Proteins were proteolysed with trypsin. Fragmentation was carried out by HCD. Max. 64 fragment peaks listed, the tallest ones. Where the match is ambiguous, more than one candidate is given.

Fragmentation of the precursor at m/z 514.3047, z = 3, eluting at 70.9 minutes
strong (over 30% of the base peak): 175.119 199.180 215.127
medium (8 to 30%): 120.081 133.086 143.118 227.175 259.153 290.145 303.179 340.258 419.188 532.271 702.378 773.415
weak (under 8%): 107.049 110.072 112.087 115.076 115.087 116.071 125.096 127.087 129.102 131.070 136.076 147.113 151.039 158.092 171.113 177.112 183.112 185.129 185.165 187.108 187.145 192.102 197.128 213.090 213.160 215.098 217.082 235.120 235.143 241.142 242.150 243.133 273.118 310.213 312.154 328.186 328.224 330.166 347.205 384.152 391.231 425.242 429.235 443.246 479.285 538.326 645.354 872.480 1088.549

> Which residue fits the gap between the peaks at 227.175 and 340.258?
The residue matching the gap of 113.083 is leucine or isoleucine (L/I), residue mass 113.084.

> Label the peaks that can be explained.
- 175.119: y(1)
- 290.145: y(2)
- 419.188: y(3)
- 532.271: y(4)
- 645.354: y(5)
- 702.378: y(6)
- 773.415: y(7)
- 872.480: y(8)
- 1088.549: y(10)
- 227.175: b(2)
- 340.258: b(3)
- 158.092: y(1)-NH3
- 273.118: y(2)-NH3
- 199.180: a(2)
- 143.118: internal VA-CO
- 171.113: internal VA
- 217.082: internal TD
- 242.150: internal AGI
- 243.133: internal LE
- 310.213: internal LLT-H2O
- 312.154: internal LTD-H2O
- 328.224: internal LLT
- 330.166: internal LTD
- 429.235: internal LTDV
- 443.246: internal LLTD
- 112.087: imm(R-NH3)

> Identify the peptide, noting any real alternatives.
LILLTDVAGILEDR
Conf.: confident

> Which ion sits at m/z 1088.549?
The ion y(10) accounts for m/z 1088.549: the last 10 residues (TDVAGILEDR), charge 1+.

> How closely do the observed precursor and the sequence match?
The mass error is +3.3 ppm, as the calculated m/z is 514.3030.

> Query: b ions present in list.
b2 and b3.